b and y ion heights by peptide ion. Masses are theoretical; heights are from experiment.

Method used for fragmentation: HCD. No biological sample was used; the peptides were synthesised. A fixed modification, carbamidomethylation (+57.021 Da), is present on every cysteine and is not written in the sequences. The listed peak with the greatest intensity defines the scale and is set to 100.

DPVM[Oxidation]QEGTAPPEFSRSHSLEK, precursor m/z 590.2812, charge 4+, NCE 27
147.113	2	y1
213.087	1	b2
312.155	2	b3
439.558	1	y11 3+
459.191	3	b4
471.909	58	y12 3+
472.251	36	y8 2+
495.588	3	y13 3+
545.786	1	y9 2+
587.249	5	b5
610.307	3	y10 2+
658.833	53	y11 2+
707.360	100	y12 2+
716.292	4	b6
742.878	12	y13 2+
773.313	4	b7
793.402	4	y14 2+
821.913	5	y15 2+
874.361	7	b8
945.398	7	b9

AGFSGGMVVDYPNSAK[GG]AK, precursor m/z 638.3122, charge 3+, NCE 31
129.066	4	b2
147.113	7	y1
218.150	6	y2
276.134	8	b3
363.166	6	b4
415.230	59	y7 2+
420.188	2	b5
460.288	12	y3
496.762	14	y8 2+
603.809	3	y10 2+
608.250	10	b7
618.357	21	y5
653.344	3	y11 2+
707.318	15	b8
732.400	29	y6
775.885	2	y14 2+
806.387	5	b9
819.401	3	y15 2+
829.453	100	y7
921.413	16	b10
992.516	18	y8
1084.477	3	b11
1107.543	31	y9
1206.611	19	y10
1305.680	4	y11

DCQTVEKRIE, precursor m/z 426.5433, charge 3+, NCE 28
148.060	9	y1
261.145	4	y2
273.174	8	y4 2+
276.065	25	b2
337.695	15	y5 2+
387.229	26	y6 2+
404.123	4	b3
417.246	13	y3
437.753	100	y7 2+
501.783	92	y8 2+
505.171	8	b4
545.341	25	y4
581.798	49	y9 2+
674.383	32	y5
773.452	11	y6
874.499	6	y7

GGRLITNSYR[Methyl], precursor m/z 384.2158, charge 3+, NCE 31
115.050	1	b2
189.135	55	y1
192.621	2	b4 2+
271.151	79	b3
299.687	9	b6 2+
352.198	43	y2
384.235	71	b4
439.230	100	y3
497.319	50	b5
553.273	85	y4
598.367	12	b6
654.321	39	y5
712.410	9	b7

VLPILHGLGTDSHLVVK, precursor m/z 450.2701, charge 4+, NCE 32
147.113	57	y1
173.128	3	y3 2+
213.160	70	b2
246.181	46	y2
298.200	14	y5 2+
341.716	53	y6 2+
345.250	25	y3
399.229	10	y7 2+
421.567	31	y12 3+
447.582	13	b13 3+
449.753	13	y8 2+
458.334	29	y4
459.261	23	y13 3+
478.264	27	y9 2+
496.956	17	y14 3+
518.300	25	b15 3+
529.307	100	y15 3+
534.806	4	y10 2+
563.317	27	y11 2+
595.393	16	y5
631.846	91	y12 2+
670.870	45	b13 2+
682.425	23	y6
688.388	47	y13 2+
744.930	11	y14 2+
793.457	5	y15 2+
797.452	23	y7
898.499	8	y8
955.521	38	y9
1068.605	8	y10
1125.626	33	y11
1262.685	3	y12

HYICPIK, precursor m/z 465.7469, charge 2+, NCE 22
147.113	44	y1
287.626	13	b4 2+
301.130	64	b2
336.152	11	b5 2+
357.250	19	y3
392.694	4	b6 2+
397.217	2	y6 2+
414.214	10	b3
517.280	13	y4
574.244	52	b4
630.364	86	y5
671.297	4	b5
784.381	58	b6
793.428	100	y6

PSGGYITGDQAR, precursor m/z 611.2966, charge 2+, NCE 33
175.119	15	y1
185.092	34	b2
242.114	13	b3
246.156	3	y2
299.135	25	b4
374.215	42	y3
462.198	34	b5
489.242	5	y4
546.263	37	y5
575.282	9	b6
647.311	100	y6
676.330	3	b7
760.395	65	y7
848.378	2	b9
923.458	20	y8
980.480	18	y9
1037.501	66	y10
1124.533	86	y11

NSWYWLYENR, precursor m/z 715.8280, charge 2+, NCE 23
175.119	2	y1
202.082	16	b2
289.162	10	y2
388.162	61	b3
418.204	18	y3
440.719	1	y6 2+
522.251	2	y7 2+
551.225	24	b4
581.268	55	y4
615.291	26	y8 2+
658.807	4	y9 2+
694.352	52	y5
737.304	11	b5
850.388	10	b6
880.431	100	y6
1013.452	3	b7
1043.495	88	y7
1142.494	1	b8
1229.574	27	y8

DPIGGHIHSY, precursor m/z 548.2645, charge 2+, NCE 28
182.081	6	y1
213.087	30	b2
269.113	19	y2
326.171	16	b3
383.193	8	b4
385.683	5	y7 2+
406.172	17	y3
414.212	11	b8 2+
440.214	3	b5
442.225	16	y8 2+
457.728	14	b9 2+
490.751	68	y9 2+
519.256	6	y4
577.273	6	b6
656.315	5	y5
690.357	6	b7
713.337	14	y6
770.358	100	y7
827.416	14	b8
883.442	26	y8

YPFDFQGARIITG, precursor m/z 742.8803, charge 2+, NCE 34
177.087	21	y2
261.123	43	b2
290.171	4	y3
408.192	8	b3
523.219	20	b4
541.756	15	b9 2+
559.356	10	y5
598.298	10	b10 2+
630.393	10	y6
654.840	5	b11 2+
661.349	23	y12 2+
670.287	4	b5
687.415	69	y7
815.473	55	y8
962.542	83	y9
1077.569	86	y10
1082.505	5	b9
1195.589	4	b10
1224.637	100	y11
1321.690	21	y12

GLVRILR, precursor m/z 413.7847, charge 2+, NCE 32
171.113	29	b2
175.119	100	y1
270.181	5	b3
279.198	5	y4 2+
288.203	12	y2
328.732	10	y5 2+
401.287	32	y3
426.282	28	b4
539.366	23	b5
652.450	32	b6